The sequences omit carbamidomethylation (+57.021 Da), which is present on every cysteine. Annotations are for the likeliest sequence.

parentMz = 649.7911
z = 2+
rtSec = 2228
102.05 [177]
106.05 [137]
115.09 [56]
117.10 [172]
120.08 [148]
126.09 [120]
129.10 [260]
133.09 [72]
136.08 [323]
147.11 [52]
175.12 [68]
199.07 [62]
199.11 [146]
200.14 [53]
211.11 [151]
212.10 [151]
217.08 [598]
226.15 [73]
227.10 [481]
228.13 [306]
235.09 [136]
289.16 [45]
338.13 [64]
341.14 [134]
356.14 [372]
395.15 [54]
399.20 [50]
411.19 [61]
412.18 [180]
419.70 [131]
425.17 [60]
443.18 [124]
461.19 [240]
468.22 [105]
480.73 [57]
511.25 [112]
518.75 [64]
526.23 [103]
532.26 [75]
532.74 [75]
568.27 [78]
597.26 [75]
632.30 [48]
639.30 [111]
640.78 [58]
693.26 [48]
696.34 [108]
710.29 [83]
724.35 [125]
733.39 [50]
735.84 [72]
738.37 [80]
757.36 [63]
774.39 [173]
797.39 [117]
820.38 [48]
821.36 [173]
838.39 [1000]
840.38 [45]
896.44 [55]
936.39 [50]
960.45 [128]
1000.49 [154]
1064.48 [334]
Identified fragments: 106.05 is y1; 235.09 is y2; 461.19 is y4; 226.15 is b2; 724.35 is b6; 838.39 is b7; 419.70 is b7++; 468.22 is b8++; 1064.48 is b9; 532.74 is b9++; 597.26 is b10++; 217.08 is y2-H2O; 443.18 is y4-H2O; 774.39 is b7-CH4SO; 820.38 is b7-H2O; 821.36 is b7-NH3; 411.19 is b7-NH3++; 1000.49 is b9-CH4SO; 640.78 is p-H2O++; 338.13 is internal PEE-H2O; 341.14 is internal NPE; 356.14 is internal PEE; 710.29 is internal PGM(+15.99)FFN; 102.05 is imm E; 120.08 is imm F
Sequence: KPGM(+15.99)FFNPEES
Confidence in the match: low, 60%
Could also be: KP(+15.99)GMFFNPEES - low, 40%
Source protein: Glucose-6-phosphate 1-dehydrogenase (G6PD, P11413)
Species: Homo sapiens

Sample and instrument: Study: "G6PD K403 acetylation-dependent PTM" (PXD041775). Biological source: Homo sapiens. The sample: strain: HEK293T; material: immunoprecipitated Flag-tagged G6PD (gel band); extract: anti-Flag immunoprecipitation, in-gel tryptic digest. The sample was digested using trypsin. These are HCD spectra acquired on Q Exactive.